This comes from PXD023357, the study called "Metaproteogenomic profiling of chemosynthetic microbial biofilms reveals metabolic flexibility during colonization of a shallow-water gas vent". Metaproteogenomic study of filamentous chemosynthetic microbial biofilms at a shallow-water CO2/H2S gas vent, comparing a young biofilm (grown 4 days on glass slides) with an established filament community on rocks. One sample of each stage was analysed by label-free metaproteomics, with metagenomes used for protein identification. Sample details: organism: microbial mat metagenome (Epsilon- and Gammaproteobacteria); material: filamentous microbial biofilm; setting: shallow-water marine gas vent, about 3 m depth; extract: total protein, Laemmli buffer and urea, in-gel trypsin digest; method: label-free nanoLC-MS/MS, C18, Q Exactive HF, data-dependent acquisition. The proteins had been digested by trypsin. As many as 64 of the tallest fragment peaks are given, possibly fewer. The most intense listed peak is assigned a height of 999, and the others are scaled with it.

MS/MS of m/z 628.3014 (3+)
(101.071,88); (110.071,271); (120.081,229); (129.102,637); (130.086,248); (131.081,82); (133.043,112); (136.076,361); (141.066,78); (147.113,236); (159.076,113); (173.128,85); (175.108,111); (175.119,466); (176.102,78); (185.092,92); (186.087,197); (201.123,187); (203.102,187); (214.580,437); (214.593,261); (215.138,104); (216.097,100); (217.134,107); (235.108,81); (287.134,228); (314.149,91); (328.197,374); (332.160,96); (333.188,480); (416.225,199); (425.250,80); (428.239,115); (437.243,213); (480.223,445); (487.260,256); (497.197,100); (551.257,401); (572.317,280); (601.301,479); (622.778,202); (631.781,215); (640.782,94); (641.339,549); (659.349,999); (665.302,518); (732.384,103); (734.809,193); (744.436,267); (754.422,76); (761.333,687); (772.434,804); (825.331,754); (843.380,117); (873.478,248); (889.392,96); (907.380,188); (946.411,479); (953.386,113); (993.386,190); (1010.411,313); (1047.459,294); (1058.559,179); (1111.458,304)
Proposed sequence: KGAAPFSITGQC(cam)NAM(ox)GTR
Est. probability: 99%
Mods: carbamidomethylation on C12 and oxidation on M15 | Theoretical neutral mass: 1881.8826 Da | Order not fixed by the main ion series: K1-A4, G16-T17
Assigned peaks: 101.071 Q immonium; 120.081 b3-H2O(2+); 131.081 int(TG-CO); 133.043 C(cam) immonium; 141.066 int(TG-H2O); 159.076 int(TG); 173.128 int(SI-CO); 175.119 y1; 186.087 int(GQ); 201.123 int(SI); 215.138 int(IT); 235.108 int(FS); 287.134 int(TGQ); 314.149 int(PFS-H2O); 328.197 b4; 332.160 int(PFS); 333.188 y3; 416.225 y4-CH4SO; 425.250 b5; 428.239 b9-H2O(2+); 437.243 b9(2+); 480.223 y4; 487.260 y5-CH4SO; 497.197 y9-NH3(2+); 551.257 y5; 572.317 b6; 601.301 y6-CH4SO; 641.339 b7-H2O; 659.349 b7; 665.302 y6; 744.436 a8; 754.422 b8-H2O; 761.333 y7-CH4SO; 772.434 b8; 825.331 y7; 873.478 b9; 889.392 y8-CH4SO; 946.411 y9-CH4SO; 953.386 y8; 993.386 y9-NH3; 1010.411 y9; 1047.459 y10-CH4SO; 1058.559 b11; 1111.458 y10